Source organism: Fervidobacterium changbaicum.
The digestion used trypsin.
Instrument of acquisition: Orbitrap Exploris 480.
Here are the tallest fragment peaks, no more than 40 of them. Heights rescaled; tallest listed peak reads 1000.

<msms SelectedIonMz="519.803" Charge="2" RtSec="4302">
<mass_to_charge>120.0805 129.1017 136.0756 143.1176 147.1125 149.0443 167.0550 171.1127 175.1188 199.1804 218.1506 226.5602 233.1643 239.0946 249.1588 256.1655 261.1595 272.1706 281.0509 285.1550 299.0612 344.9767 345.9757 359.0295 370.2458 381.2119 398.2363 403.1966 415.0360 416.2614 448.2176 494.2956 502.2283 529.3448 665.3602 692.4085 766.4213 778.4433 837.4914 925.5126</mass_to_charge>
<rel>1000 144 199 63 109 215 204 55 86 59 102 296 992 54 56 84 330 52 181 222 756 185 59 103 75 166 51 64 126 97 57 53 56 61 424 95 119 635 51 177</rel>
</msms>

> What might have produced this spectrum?
LFLGNLYAK
Conf.: almost certain
Runners-up: none

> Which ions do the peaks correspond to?
- 120.0805: immonium F
- 233.1643: a2
- 778.4433: y7
- 665.3602: y6
- 261.1595: b2
- 285.1550: internal LGN
- 136.0756: immonium Y
- 925.5126: y8
- 381.2119: y3
- 129.1017: y1-18
- 147.1125: y1
- 218.1506: y2
- 143.1176: internal LG-28
- 448.2176: internal GNLY
- 171.1127: internal LG
- 494.2956: y4
- 398.2363: internal LGNL

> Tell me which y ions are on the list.
y1, y2, y3, y4, y6, y7 and y8.

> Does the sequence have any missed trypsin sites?
No, none.

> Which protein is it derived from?
GDP-mannose 4,6-dehydratase (gmd, A0ABX5QTE7), residues 213 to 221.

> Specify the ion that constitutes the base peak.
m/z 120.0805: immonium F, the immonium ion of phenylalanine.